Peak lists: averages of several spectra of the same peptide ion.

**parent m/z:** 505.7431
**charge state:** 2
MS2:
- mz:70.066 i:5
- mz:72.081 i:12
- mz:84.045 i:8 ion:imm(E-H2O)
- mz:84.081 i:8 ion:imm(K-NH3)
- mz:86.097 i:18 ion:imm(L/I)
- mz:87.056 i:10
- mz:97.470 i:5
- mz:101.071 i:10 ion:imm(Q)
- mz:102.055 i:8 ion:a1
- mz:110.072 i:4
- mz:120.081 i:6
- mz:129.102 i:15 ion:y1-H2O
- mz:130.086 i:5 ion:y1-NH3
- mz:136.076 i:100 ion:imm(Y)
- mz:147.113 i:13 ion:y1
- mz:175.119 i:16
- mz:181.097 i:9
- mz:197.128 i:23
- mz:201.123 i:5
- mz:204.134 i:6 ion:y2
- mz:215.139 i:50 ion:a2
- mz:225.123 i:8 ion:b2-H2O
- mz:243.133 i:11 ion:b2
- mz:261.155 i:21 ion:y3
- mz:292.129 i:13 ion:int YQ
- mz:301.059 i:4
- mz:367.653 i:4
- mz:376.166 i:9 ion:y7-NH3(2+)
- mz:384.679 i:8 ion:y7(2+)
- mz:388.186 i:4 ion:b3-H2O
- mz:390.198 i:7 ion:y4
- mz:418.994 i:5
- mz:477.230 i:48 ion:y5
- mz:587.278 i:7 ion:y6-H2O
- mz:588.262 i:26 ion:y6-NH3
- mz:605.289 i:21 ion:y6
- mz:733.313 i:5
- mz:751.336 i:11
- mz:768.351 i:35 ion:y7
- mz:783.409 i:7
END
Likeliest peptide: ELYQSEGGK
ID confidence: 0.99
Mods: none | Calculated mass: 1009.4716 Da | Taxon: Escherichia coli

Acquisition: The biological material was derived from Escherichia coli. The experiment used HCD for fragmentation.